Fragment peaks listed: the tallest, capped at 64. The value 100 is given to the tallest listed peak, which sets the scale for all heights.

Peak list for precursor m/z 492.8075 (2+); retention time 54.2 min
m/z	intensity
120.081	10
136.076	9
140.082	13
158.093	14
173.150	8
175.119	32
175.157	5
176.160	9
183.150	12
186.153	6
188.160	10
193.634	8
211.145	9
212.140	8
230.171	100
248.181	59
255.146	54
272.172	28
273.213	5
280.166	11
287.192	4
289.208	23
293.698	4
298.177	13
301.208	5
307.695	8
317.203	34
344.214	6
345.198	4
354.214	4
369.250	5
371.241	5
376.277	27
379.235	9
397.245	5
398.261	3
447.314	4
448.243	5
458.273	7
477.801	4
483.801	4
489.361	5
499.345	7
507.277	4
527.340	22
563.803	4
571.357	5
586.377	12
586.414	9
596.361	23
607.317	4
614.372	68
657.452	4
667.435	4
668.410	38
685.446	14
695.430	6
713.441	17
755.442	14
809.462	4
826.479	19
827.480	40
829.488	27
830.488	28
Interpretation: [TMT6plex]-SPLSVPR
Chance of being right: 98%
Other possibilities: none close
Theoretical neutral mass: 983.5967 Da
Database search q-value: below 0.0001
Precursor neutral mass: 983.600 Da
Order taken from the database: none
Assignments: {"230.171": "cleaved tag", "614.372": "b4", "255.146": "y2-NH3", "668.410": "y6", "317.203": "b1", "175.119": "y1", "272.172": "y2", "596.361": "b4-H2O", "289.208": "a1", "527.340": "b3", "713.441": "b5", "158.093": "y1-NH3", "685.446": "a5", "298.177": "internal PLS", "586.377": "a4", "183.150": "internal PL-CO", "280.166": "internal PLS-H2O", "211.145": "internal PL", "458.273": "y4", "499.345": "a3", "695.430": "b5-H2O", "571.357": "y5", "397.245": "internal PLSV", "371.241": "y3", "483.801": "parent-H2O^2", "354.214": "y3-NH3"}

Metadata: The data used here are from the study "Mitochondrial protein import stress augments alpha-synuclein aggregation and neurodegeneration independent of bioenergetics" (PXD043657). The biological source of the sample is Mus musculus. Enzyme: trypsin. Note that the instrument was Orbitrap Fusion Lumos.